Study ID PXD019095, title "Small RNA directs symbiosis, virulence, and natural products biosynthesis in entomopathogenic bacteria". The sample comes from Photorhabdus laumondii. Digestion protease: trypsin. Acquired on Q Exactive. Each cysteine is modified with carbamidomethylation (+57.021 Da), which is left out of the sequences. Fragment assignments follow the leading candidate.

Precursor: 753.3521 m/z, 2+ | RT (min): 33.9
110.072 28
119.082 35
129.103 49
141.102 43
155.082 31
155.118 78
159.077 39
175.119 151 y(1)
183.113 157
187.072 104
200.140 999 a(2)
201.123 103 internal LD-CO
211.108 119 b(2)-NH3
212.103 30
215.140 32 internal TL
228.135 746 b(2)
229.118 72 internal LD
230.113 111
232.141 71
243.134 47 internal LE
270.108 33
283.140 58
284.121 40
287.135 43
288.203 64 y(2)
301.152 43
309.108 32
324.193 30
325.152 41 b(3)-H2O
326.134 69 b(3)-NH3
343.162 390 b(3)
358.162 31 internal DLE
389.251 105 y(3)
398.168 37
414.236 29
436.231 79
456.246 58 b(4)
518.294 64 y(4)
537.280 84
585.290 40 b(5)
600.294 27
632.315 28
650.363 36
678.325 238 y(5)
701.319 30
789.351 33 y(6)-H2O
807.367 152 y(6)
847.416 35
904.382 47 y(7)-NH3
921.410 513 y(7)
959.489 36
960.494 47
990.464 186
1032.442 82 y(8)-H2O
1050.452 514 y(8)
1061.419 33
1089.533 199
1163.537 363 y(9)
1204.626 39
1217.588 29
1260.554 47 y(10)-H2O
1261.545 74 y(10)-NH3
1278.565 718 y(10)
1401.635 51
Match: NLDLENECETLR (very strong)
PTMs: only the fixed ones
Chemical formula: C60H100N18O25S
Calculated mass: 1504.6828 Da
Explained intensity: 74%
Backbone bonds with an ion: 10 of 11
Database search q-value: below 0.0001
Protein: DNA-directed RNA polymerase subunit beta' (rpoC, Q7N9A3)
Organism: Photorhabdus laumondii
Neutral mass: 1504.690 Da
Residues the ladder does not order: N1-L2